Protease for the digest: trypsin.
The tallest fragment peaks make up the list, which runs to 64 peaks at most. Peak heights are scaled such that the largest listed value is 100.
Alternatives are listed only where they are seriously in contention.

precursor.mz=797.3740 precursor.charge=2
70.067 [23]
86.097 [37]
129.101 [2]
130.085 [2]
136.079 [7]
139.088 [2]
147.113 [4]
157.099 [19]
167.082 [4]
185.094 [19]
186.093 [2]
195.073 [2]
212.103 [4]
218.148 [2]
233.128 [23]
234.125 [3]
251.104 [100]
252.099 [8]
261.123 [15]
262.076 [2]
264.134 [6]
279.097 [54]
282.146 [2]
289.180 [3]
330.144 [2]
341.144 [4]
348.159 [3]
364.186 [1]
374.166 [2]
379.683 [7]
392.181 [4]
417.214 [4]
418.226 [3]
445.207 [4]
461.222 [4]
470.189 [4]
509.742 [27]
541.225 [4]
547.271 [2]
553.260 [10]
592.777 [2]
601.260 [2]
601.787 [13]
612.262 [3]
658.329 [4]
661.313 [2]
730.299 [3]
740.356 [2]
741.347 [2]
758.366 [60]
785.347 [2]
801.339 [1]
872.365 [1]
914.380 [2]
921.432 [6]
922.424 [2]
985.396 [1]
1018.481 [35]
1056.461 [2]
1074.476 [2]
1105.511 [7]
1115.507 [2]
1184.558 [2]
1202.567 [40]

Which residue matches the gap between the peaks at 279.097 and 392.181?
That is a gap of 113.084, so it matches leucine or isoleucine (L/I) (residue mass 113.084).

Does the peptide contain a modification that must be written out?
No, there is none to report.

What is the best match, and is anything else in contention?
DYIPSPYPNEEAAK
ID confidence: 0.99
Next best: nothing close

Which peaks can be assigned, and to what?
immonium P 70.07
immonium L/I 86.10
y1-H2O 129.10
y1-NH3 130.09
y1 147.11
int PS-CO 157.10
int PS-H2O 167.08
int PS 185.09
int PN 212.10
y2 218.15
int PY-CO 233.13
a2 251.10
int PY 261.12
int PSP-H2O 264.13
b2 279.10
int PSP 282.15
int SPY-H2O 330.14
int PNE 341.14
int SPY 348.16
a3 364.19
b3-H2O 374.17
y7++ 379.68
b3 392.18
y4 418.23
int PSPY 445.21
y8++ 461.22
int PNEE 470.19
y9++ 509.74
int PNEEA 541.23
y5 547.27
y10++ 553.26
y11-H2O++ 592.78
int PYPNE 601.26
y11++ 601.79
int PNEEAA 612.26
y12++ 658.33
y6 661.31
int PYPNEE 730.30
y7-H2O 740.36
y7-NH3 741.35
y7 758.37
y8 921.43
y8 isotope 922.42
y9 1018.48
y10 1105.51
y11-H2O 1184.56
y11 1202.57

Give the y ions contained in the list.
y1, y2, y4, y5, y6, y7, y8, y9, y10, y11 and y12.

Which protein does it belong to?
Cytochrome c1 2, heme protein, mitochondrial-like (LOC113219091, A0A7M7MQK1), residues 155 to 168.